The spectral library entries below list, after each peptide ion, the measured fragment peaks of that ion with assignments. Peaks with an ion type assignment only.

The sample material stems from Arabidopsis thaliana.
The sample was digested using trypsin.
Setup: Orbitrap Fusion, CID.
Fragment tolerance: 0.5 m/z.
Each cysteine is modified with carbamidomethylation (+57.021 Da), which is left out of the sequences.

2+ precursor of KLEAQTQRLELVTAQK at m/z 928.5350
447.2 22 y4
791.4 50 b14^2
807.9 16 y14^2
855.6 100 b15^2 or y15-18^2
864.5 55 y15^2
883.6 16 y8-18
919.5 45 precursor-18^2
1310.8 25 b11
1409.8 30 b12
1414.8 13 y12
1511.0 17 b13
1581.9 20 b14
1582.9 14 b14 M+1
Reliability: 99%